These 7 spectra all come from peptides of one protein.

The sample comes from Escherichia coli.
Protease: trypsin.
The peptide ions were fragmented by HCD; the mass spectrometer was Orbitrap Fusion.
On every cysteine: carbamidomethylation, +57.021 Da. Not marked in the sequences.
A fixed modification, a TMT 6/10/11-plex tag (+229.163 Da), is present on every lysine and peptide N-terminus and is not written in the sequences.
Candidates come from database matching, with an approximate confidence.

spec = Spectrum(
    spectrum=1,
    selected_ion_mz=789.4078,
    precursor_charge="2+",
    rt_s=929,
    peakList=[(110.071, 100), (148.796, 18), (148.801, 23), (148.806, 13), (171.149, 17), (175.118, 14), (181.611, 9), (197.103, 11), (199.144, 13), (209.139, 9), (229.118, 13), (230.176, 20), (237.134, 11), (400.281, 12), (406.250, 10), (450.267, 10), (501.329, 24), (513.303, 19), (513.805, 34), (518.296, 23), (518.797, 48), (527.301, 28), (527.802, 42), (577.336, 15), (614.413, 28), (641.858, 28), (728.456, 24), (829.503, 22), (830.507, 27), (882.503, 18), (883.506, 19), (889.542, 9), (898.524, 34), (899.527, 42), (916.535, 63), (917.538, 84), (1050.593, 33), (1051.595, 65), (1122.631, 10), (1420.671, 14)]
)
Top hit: GITINTSHVEYD (0.99)
Matched peaks: imm. H 110.071; b2 400.281; b3 501.329; b8-18^2+ 518.296; b8-17^2+ 518.797; b8^2+ 527.301; b4 614.413; b5 728.456; b6 829.503; b7-18 898.524; b7 916.535

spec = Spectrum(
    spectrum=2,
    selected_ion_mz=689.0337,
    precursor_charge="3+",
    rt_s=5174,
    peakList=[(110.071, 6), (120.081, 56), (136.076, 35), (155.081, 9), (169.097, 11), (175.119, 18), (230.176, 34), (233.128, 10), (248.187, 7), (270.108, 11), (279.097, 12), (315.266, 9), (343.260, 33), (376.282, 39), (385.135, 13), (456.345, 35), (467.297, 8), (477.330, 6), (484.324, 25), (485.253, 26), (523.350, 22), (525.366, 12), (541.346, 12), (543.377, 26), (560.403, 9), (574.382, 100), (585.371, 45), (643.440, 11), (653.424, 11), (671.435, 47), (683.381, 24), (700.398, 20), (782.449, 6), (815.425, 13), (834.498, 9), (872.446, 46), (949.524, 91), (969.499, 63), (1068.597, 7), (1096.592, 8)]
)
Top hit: LLSQYDFPGDDTPIVR (0.99)
Matched peaks: imm. F 120.081; imm. Y 136.076; int(PG) 155.081; y1 175.119; int(PGD) 270.108; int(YD) 279.097; int(PGDD) 385.135; y4-17 467.297; y4 484.324; y9^2+ 485.253; y5 585.371; b4-18 653.424; b4 671.435; y6 700.398; y7 815.425; b5 834.498; y8 872.446; b6 949.524; y9 969.499; a7 1068.597; b7 1096.592

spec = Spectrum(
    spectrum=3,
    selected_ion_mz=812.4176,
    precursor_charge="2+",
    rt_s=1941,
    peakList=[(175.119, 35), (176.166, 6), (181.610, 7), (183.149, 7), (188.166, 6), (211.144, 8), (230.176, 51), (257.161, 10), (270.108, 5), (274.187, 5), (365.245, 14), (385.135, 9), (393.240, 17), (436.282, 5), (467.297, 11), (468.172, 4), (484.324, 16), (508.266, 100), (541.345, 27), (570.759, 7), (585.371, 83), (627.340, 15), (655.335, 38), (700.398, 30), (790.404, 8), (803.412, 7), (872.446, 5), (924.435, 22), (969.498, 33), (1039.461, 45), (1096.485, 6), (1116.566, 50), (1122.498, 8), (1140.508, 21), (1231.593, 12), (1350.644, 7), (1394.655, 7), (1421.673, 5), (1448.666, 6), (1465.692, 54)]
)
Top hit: YDFPGDDTPIVR (0.99)
Matched peaks: y1 175.119; int(PI-28) 183.149; int(PI) 211.144; y2-17 257.161; int(PGD) 270.108; y2 274.187; int(PGDD) 385.135; y4-17 467.297; y4 484.324; y5 585.371; a3 627.340; b3 655.335; y6 700.398; precursor-18^2+ 803.412; y8 872.446; b6 924.435; y9 969.498; b7 1039.461; y10 1116.566; b8-18 1122.498; b8 1140.508; y11 1231.593; b10 1350.644

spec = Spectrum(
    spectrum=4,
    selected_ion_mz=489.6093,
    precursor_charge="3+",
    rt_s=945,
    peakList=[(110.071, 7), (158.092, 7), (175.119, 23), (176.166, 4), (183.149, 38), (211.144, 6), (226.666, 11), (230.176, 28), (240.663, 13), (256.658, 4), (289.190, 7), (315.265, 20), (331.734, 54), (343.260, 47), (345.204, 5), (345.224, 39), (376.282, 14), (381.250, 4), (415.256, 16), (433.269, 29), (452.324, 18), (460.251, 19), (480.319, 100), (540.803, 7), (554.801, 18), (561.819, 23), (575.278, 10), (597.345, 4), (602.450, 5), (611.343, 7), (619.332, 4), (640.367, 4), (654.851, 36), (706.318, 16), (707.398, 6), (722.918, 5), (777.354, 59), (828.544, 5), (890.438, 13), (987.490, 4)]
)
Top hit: IHPIAMDDGLR (0.99)
Matched peaks: imm. H 110.071; y1-17 158.092; y1 175.119; int(PI-28) 183.149; int(PI) 211.144; b2^2+ 240.663; b3^2+ 289.190; y3 345.224; b5^2+ 381.250; y4 460.251; y5 575.278; y6 706.318; y7 777.354; y8 890.438; y9 987.490

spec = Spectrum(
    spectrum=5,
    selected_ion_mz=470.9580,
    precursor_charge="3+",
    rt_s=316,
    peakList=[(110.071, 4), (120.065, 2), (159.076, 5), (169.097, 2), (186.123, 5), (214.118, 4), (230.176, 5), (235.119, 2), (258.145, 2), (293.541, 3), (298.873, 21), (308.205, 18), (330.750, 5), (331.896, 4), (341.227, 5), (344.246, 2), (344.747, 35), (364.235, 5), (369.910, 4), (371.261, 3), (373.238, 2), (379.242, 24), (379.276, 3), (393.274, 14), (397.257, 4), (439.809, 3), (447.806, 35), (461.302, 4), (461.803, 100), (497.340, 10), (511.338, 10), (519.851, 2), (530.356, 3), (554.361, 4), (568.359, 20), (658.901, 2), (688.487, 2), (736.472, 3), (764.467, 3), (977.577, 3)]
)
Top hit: TKPHVNVGT (0.98)
Matched peaks: imm. H 110.071; y1 120.065; y2-18 159.076; y3-18 258.145; b2^2+ 344.747; b3^2+ 393.274; b4^2+ 461.803; b5^2+ 511.338; b6^2+ 568.359; b2 688.487

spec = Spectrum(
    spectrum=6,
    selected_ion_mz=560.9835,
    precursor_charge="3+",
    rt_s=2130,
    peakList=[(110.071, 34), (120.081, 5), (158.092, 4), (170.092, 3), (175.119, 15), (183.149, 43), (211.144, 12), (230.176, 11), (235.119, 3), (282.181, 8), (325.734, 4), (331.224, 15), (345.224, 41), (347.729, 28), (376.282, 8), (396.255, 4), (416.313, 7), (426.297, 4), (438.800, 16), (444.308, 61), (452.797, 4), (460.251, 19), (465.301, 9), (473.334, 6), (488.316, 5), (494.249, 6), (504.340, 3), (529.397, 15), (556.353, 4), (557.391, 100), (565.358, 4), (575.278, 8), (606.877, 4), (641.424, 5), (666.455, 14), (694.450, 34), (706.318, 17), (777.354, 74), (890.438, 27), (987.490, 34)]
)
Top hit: TLIHPIAMDDGLR (0.99)
Matched peaks: imm. H 110.071; y1-17 158.092; y1 175.119; int(PI-28) 183.149; int(PI) 211.144; int(HP) 235.119; int(PIA) 282.181; y3 345.224; b4^2+ 347.729; b5^2+ 396.255; b6^2+ 452.797; y4 460.251; b7^2+ 488.316; y9^2+ 494.249; a3 529.397; b3 557.391; y5 575.278; b4 694.450; y6 706.318; y7 777.354; y8 890.438; y9 987.490

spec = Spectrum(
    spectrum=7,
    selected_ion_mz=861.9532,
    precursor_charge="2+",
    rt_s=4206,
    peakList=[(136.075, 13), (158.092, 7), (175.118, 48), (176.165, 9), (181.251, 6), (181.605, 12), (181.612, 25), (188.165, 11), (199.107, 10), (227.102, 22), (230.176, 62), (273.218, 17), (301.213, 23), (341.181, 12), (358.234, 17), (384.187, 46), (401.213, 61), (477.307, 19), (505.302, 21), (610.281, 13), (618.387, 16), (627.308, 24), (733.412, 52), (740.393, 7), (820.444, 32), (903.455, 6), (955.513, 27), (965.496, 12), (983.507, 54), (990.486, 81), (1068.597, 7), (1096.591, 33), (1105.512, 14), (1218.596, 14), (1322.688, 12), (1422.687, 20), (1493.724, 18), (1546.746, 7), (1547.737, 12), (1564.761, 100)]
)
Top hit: AGFLDSYIPEPER (0.99)
Matched peaks: imm. Y 136.075; y1-17 158.092; y1 175.118; int(PE-28) 199.107; int(PE) 227.102; a1 273.218; b1 301.213; b2 358.234; y3-17 384.187; y3 401.213; a3 477.307; b3 505.302; y5-17 610.281; b4 618.387; y5 627.308; b5 733.412; y6 740.393; b6 820.444; y7 903.455; a7 955.513; b7-18 965.496; b7 983.507; y8 990.486; a8 1068.597; b8 1096.591; y9 1105.512; y10 1218.596; b10 1322.688; y12 1422.687

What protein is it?
Elongation factor Tu (tufA, P0A6N3).

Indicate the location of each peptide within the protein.
TKPHVNVGT (9-17), GITINTSHVEYD (60-71), LLSQYDFPGDDTPIVR (157-172), YDFPGDDTPIVR (161-172), AGFLDSYIPEPER (193-205), TLIHPIAMDDGLR (362-374), IHPIAMDDGLR (364-374).

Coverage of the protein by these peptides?
16% of the protein: 63 of 394 residues.